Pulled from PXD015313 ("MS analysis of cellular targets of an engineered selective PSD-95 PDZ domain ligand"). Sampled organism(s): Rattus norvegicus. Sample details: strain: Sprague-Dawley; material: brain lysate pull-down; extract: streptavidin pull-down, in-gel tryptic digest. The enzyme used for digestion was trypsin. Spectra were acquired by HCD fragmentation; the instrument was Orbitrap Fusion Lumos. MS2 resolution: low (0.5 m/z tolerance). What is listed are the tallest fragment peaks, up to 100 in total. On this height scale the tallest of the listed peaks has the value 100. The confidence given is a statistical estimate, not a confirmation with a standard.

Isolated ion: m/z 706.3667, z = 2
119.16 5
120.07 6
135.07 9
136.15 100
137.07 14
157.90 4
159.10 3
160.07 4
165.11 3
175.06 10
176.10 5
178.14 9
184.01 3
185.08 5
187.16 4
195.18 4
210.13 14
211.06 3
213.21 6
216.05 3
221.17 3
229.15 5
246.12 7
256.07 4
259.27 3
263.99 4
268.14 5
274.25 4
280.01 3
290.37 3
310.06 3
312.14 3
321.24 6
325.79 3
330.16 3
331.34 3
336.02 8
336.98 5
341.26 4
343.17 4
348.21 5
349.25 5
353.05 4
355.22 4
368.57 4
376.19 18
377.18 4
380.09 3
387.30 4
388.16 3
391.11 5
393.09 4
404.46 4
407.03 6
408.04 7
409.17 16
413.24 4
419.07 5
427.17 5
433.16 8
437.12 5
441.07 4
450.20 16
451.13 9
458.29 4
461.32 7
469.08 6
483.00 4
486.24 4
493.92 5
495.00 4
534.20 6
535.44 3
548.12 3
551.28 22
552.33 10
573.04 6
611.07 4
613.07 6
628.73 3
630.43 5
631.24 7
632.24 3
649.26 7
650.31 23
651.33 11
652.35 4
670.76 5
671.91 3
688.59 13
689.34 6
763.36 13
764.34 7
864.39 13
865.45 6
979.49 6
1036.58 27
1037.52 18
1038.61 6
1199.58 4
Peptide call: [Formyl]-ALYGDTLVTGFAR
Posterior probability: 0.85
Runners-up: none of these - 0.15
PTMs: formylation on the N-terminus
Elemental formula: C64H98N16O20
Calculated mass: 1410.7143 Da
Cleavages seen: 11 of 12
Observed mass: 1410.719 Da
Stretches of unproven order: A1-L2
Identified fragments:
120.07 imm. F
136.15 imm. Y
175.06 y1
185.08 a2
213.21 b2
246.12 y2
348.21 a3
376.19 b3
377.18 b3 iso1
393.09 y3
450.20 y4
534.20 y5-NH3
548.12 b5
551.28 y5
552.33 y5 iso1
631.24 b6-H2O
649.26 b6
650.31 y6
651.33 y6 iso1
763.36 y7
764.34 y7 iso1
864.39 y8
865.45 y8 iso1
979.49 y9
1036.58 y10
1037.52 y10 iso1
1199.58 y11